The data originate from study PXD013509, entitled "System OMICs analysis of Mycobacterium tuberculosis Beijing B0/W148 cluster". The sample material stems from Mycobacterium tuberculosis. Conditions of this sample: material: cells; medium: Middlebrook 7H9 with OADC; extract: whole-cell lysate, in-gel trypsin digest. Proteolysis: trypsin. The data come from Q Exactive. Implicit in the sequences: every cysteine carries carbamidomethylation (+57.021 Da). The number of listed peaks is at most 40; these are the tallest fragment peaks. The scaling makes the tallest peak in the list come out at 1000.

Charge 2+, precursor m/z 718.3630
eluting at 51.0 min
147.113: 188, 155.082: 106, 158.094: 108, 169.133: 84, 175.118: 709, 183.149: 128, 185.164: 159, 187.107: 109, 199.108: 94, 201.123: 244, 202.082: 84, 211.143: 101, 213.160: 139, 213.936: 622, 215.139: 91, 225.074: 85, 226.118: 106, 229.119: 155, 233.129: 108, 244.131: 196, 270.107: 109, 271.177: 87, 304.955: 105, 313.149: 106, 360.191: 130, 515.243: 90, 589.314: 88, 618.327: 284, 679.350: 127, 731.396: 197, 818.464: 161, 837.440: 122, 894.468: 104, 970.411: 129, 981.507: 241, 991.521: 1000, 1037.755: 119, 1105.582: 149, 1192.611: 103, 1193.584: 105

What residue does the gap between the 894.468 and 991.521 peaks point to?
The distance between the peaks is 97.053, which fits the residue mass of proline (P), 97.053.

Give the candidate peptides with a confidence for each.
SGVSNPYLSQVER
Confidence: very strong, 99%

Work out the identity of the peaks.
y8 991.52, y1 175.12, y5 618.33, internal LS 201.12, y6 731.40, b3 244.13, internal VE 229.12, y9 1105.58, internal VS 187.11, y1-NH3 158.09, b3-H2O 226.12, b4-H2O 313.15, y7 894.47, y10 1192.61, internal SN 202.08

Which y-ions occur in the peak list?
y1, y5, y6, y7, y8, y9 and y10.

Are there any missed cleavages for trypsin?
No missed cleavages.